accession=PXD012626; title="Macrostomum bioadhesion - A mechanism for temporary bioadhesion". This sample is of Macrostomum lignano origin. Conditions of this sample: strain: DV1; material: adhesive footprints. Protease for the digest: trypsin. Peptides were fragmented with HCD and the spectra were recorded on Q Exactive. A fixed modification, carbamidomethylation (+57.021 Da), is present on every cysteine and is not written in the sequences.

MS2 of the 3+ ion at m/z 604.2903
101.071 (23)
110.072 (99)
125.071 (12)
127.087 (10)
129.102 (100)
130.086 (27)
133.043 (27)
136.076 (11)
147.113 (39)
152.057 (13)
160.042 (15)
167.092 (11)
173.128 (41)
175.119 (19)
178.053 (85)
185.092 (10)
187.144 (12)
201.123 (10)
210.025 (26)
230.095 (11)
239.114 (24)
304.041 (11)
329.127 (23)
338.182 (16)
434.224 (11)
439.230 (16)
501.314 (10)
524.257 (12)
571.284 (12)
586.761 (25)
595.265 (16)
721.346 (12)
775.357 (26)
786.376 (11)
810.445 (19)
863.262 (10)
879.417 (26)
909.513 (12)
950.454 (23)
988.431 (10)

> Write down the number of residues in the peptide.
Residue count: 17.

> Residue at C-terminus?
The residue is lysine (K).

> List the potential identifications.
#1 TVHTLSPSSDSQHGTEK (confident)

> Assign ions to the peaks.
101.071 [imm(Q)]; 110.072 [imm(H)]; 129.102 [y1-H2O]; 130.086 [y1-NH3]; 147.113 [y1]; 173.128 [a2]; 201.123 [b2]; 338.182 [b3]; 434.224 [y4]; 439.230 [b4]; 571.284 [y5]; 586.761 [y11^2+]; 786.376 [y7]; 988.431 [y9]

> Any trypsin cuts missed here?
No site was missed.